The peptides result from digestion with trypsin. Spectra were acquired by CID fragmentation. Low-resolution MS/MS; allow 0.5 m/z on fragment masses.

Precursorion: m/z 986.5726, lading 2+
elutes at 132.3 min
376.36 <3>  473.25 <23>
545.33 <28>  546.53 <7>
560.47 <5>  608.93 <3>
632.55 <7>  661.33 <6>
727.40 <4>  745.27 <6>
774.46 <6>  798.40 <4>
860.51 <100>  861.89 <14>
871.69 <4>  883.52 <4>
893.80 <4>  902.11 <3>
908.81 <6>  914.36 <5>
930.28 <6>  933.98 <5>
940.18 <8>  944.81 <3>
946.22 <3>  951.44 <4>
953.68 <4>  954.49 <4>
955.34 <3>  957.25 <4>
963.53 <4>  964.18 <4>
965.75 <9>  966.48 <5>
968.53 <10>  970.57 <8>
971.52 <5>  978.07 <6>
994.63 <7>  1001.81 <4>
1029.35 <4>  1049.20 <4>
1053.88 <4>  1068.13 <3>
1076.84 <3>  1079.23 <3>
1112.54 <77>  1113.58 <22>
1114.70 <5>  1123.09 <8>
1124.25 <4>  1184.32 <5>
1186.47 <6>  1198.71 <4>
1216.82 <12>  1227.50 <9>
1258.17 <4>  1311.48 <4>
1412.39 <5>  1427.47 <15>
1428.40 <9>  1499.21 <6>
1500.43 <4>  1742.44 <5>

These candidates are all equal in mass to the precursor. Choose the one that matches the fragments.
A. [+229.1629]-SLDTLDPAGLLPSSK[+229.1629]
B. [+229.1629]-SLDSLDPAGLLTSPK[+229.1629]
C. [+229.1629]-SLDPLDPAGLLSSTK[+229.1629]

The answer is [+229.1629]-SLDSLDPAGLLTSPK[+229.1629], option B. b and y ions that find a matching peak: 6 for A, 17 for B and 4 for C.

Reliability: 99%
Ions assigned: 376.36 (y1); 473.25 (y2); 560.47 (y3); 661.33 (y4); 774.46 (y5); 1112.54 (y9); 1227.50 (y10); 1427.47 (y12); 545.33 (b3); 745.27 (b5); 860.51 (b6); 957.25 (b7); 1198.71 (b10); 1311.48 (b11); 727.40 (b5-H2O); 1113.58 (y9+i); 1428.40 (y12+i)